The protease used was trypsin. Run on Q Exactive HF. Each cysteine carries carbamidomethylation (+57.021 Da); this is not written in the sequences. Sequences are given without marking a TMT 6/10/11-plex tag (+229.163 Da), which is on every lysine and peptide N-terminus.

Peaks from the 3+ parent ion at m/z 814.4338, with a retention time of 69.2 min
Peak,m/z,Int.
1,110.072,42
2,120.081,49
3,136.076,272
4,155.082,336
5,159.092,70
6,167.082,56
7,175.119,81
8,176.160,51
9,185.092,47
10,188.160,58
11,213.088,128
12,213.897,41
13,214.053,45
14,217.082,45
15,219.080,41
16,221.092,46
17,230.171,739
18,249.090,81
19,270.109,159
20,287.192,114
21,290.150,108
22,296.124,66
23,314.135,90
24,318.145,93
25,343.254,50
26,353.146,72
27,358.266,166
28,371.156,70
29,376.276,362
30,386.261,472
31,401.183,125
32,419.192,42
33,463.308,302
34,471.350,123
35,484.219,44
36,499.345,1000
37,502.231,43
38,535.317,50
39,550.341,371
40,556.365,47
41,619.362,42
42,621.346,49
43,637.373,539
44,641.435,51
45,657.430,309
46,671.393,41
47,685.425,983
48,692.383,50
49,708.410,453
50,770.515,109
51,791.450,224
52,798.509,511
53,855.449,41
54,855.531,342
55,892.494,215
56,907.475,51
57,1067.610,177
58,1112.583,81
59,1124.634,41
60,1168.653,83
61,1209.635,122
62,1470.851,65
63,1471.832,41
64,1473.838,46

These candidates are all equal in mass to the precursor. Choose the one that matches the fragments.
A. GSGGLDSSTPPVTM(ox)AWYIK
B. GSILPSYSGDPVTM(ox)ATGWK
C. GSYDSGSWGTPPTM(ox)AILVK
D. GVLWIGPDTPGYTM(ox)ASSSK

GVLWIGPDTPGYTM(ox)ASSSK, labeled D. b and y ion matches: 2 for A, 3 for B, 2 for C and 14 for D.

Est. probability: 0.99
Assigned peaks: 136.076 (immonium Y) | 155.082 (internal GP) | 159.092 (immonium W) | 185.092 (internal PD-CO) | 213.088 (internal PD) | 217.082 (internal DT) | 219.080 (internal M(ox)A) | 221.092 (internal GY) | 230.171 (tag ion) | 249.090 (internal TM(ox)) | 270.109 (internal GPD) | 287.192 (b1) | 296.124 (internal PDT-H2O) | 314.135 (internal PDT) | 318.145 (internal PGY) | 358.266 (a2) | 371.156 (internal GPDT) | 376.276 (y1) | 386.261 (b2) | 419.192 (internal TPGY) | 463.308 (y2) | 471.350 (a3) | 499.345 (b3) | 550.341 (y3) | 619.362 (y4-H2O) | 637.373 (y4) | 657.430 (a4) | 685.425 (b4) | 708.410 (y5) | 770.515 (a5) | 791.450 (y6-CH4SO) | 798.509 (b5) | 855.449 (y6) | 855.531 (b6) | 892.494 (y7-CH4SO) | 1067.610 (b8) | 1112.583 (y9-CH4SO) | 1168.653 (b9) | 1209.635 (y10-CH4SO)